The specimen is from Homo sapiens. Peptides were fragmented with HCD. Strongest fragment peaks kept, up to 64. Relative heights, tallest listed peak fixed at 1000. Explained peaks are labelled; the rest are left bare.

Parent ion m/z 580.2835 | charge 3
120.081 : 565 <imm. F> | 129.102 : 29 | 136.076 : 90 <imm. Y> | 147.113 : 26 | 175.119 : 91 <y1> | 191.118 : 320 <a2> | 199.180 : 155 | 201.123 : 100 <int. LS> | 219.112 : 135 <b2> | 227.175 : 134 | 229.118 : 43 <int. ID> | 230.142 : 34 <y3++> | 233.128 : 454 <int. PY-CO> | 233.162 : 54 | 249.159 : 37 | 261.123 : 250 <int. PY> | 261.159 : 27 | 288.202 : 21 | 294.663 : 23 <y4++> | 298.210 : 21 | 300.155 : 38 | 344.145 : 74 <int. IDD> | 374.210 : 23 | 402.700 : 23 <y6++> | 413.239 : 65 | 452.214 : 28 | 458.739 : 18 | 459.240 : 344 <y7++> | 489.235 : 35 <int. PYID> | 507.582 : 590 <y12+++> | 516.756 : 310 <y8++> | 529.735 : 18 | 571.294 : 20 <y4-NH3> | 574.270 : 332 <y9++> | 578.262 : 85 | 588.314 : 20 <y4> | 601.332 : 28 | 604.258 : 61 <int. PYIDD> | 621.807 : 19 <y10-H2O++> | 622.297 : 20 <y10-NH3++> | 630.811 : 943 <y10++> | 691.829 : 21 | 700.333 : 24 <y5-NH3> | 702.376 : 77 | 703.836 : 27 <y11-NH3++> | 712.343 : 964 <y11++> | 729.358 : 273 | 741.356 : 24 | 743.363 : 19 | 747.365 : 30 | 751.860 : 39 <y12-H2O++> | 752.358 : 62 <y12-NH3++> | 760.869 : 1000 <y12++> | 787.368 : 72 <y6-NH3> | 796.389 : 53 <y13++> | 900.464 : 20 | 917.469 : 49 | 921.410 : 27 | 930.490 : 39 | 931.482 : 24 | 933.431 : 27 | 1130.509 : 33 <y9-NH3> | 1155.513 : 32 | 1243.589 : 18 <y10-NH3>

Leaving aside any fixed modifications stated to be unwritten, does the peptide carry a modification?
No modification to report.

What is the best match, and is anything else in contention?
* FAPYIDDLSEEQRR - near certain, 99%